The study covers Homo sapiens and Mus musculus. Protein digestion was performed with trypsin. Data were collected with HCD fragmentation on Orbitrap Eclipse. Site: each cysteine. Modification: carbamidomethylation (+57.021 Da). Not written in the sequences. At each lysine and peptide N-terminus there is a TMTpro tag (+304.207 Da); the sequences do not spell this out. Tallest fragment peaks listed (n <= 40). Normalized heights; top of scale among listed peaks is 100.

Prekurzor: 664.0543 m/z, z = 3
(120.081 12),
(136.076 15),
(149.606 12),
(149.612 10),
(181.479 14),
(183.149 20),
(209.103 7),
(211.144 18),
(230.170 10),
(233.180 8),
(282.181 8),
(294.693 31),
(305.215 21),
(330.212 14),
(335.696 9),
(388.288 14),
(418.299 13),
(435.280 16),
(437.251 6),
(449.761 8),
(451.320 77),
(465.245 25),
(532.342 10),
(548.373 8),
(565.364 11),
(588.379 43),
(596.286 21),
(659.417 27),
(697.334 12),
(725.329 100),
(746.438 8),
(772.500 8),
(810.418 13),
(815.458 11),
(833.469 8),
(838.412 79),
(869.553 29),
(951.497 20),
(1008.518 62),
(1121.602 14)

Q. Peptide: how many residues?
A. Residue count: 12.

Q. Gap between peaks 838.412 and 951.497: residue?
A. Measured gap 113.085 versus residue mass 113.084: a match to leucine or isoleucine (L/I).

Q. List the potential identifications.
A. CMELIGLPLAHK
Estimated probability: 0.99

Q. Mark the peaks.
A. 183.149 internal LP-CO, 209.103 internal AH, 211.144 internal LP, 282.181 internal PLA, 294.693 y2^2, 305.215 intact tag, 330.212 y3^2, 435.280 y5^2, 437.251 a1, 451.320 y1, 465.245 b1, 588.379 y2, 596.286 b2, 659.417 y3, 697.334 a3, 725.329 b3, 772.500 y4, 810.418 a4, 838.412 b4, 869.553 y5, 951.497 b5, 1008.518 b6, 1121.602 b7